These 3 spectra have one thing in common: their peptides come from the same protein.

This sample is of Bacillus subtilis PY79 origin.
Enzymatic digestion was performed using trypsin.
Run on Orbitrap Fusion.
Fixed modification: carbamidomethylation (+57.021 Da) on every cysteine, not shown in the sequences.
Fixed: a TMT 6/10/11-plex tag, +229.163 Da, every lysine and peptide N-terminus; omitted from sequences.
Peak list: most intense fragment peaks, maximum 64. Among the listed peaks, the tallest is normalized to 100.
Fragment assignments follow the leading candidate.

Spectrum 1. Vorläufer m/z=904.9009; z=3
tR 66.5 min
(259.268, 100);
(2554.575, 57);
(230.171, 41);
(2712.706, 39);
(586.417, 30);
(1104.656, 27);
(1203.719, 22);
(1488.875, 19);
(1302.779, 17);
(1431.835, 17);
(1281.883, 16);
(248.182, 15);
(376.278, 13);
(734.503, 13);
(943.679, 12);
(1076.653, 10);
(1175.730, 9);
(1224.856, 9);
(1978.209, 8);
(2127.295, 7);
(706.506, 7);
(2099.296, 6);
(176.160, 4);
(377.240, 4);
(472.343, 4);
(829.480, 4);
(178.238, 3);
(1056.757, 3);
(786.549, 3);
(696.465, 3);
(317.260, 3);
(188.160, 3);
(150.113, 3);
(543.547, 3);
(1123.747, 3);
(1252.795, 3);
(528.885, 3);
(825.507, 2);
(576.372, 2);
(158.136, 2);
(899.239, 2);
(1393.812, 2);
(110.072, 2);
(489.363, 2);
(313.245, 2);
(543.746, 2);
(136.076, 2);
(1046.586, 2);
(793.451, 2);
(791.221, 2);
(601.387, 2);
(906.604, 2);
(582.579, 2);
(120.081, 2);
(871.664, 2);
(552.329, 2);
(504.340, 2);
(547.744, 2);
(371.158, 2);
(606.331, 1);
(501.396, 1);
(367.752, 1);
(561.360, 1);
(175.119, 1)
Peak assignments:
376.278  y1
489.363  y2
586.417  y3
943.679  y4
472.343  y4²⁺
1056.757  y5
528.885  y5²⁺
1224.856  y7
1281.883  y8
377.240  b1
734.503  b2
367.752  b2²⁺
1104.656  b6
1203.719  b7
1302.779  b8
1431.835  b9
1488.875  b10
793.451  b11²⁺
2127.295  b14
706.506  a2
1076.653  a6
1175.730  a7
2099.296  a14
899.239  p-NH3³⁺
2712.706  p
371.158  PSGE internal
120.081  immonium F
230.171  cleaved tag
Rank 1: FKPSGEVVEGPAIKPLK (99%)

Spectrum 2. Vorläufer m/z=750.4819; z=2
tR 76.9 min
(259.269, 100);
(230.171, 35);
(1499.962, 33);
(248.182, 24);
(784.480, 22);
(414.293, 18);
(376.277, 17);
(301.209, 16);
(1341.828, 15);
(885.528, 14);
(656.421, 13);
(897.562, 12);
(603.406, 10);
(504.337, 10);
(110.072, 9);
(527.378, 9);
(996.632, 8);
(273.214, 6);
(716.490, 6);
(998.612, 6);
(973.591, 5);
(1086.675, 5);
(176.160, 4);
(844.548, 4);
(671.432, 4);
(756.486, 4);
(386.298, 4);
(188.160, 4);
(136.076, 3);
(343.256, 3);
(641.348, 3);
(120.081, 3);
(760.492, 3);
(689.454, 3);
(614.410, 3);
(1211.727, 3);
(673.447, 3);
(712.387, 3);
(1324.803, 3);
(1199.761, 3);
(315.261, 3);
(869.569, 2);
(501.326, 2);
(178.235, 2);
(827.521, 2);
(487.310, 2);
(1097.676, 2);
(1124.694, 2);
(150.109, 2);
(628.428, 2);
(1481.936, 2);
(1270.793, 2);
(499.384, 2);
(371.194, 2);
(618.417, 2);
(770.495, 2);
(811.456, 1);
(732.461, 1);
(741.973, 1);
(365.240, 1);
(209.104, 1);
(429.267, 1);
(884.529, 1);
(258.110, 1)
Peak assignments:
376.277  y1
504.337  y2
603.406  y3
716.490  y4
844.548  y5
973.591  y6
1086.675  y7
1199.761  y8
301.209  b1
414.293  b2
527.378  b3
656.421  b4
784.480  b5
897.562  b6
996.632  b7
1124.694  b8
487.310  y2-NH3
827.521  y5-NH3
273.214  a1
386.298  a2
499.384  a3
628.428  a4
756.486  a5
869.569  a6
741.973  p-NH3²⁺
1499.962  p
371.194  LEQ internal
230.171  cleaved tag
Rank 1: ALLEQIVQK (99%)

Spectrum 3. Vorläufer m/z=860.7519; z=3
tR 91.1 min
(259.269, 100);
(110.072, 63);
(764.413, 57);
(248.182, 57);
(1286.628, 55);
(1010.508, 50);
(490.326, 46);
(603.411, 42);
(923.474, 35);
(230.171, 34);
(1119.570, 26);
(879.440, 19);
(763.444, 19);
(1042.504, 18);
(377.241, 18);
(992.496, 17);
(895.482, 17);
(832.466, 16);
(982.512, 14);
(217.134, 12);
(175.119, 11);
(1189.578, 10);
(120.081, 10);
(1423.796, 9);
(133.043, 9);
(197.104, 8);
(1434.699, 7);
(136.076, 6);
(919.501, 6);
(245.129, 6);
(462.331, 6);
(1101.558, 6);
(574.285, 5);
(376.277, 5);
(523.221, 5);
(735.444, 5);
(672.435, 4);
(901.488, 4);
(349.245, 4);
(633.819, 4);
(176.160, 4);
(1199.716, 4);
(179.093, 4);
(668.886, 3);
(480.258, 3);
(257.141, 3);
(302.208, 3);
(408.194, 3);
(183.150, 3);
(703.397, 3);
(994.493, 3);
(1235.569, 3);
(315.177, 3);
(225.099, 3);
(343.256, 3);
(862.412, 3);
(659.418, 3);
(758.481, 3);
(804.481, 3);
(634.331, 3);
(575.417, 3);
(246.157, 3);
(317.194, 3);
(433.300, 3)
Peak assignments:
175.119  y1
246.157  y2
317.194  y3
480.258  y4
764.413  y8
879.440  y9
1042.504  y10
1189.578  y11
1286.628  y12
377.241  b1
490.326  b2
603.411  b3
763.444  b4
923.474  b5
1010.508  b6
574.285  b7²⁺
862.412  y9-NH3
992.496  b6-H2O
349.245  a1
462.331  a2
575.417  a3
735.444  a4
895.482  a5
982.512  a6
197.104  SH-CO internal
217.134  FP-CO internal
225.099  SH internal
245.129  FP internal
408.194  PFY internal
523.221  PFYD internal
110.072  immonium H
120.081  immonium F
133.043  immonium C(cam)
136.076  immonium Y
230.171  cleaved tag
Rank 1: FIICCSHFPFYDGGGLYAAR (99%)

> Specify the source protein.
Putative Rieske 2Fe-2S iron-sulfur protein YhfW (yhfW, O07622).

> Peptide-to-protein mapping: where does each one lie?
ALLEQIVQK (189-197), FIICCSHFPFYDGGGLYAAR (230-249), FKPSGEVVEGPAIKPLK (488-504).

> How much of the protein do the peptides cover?
Covered: 46 of 509 residues = 9%.